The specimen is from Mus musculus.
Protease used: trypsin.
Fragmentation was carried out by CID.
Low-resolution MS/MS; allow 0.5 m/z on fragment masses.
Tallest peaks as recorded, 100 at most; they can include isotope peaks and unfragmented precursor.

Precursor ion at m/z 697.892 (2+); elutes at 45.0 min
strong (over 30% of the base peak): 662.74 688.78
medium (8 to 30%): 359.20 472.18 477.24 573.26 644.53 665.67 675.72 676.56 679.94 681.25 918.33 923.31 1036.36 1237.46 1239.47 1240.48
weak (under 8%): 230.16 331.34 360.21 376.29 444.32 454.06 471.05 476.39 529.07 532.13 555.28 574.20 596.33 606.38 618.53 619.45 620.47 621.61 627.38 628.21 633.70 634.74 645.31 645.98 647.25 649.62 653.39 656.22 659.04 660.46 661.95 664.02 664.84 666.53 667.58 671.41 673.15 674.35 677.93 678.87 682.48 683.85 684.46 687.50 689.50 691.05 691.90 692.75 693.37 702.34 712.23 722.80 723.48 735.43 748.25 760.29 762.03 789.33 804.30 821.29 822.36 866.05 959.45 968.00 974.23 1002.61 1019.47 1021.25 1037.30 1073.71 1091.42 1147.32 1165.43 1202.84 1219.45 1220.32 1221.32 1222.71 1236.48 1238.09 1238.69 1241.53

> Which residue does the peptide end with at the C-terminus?
Lysine [K].

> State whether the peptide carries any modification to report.
Yes, the following: a TMT 6/10/11-plex tag on the N-terminus and a TMT 6/10/11-plex tag on K8.

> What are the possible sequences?
* [+229.1629]-ELTESETK[+229.1629], 99%

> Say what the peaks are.
688.78,precursor-18^2
359.20,b1 or y1-17
923.31,y6
1036.36,y7
918.33,b6
472.18,b2
573.26,b3
477.24,y2
693.37,y4
822.36,y5
702.34,b4
1037.30,y7 iso1
444.32,a2
789.33,b5
376.29,y1
574.20,b3 iso1

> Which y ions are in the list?
y1, y2, y4, y5, y6 and y7.

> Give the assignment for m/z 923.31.
m/z 923.31 = y6; the last 6 residues (TESETK), charge 1+.

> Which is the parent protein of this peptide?
Oncomodulin (Ocm, P51879), residues 77 to 84.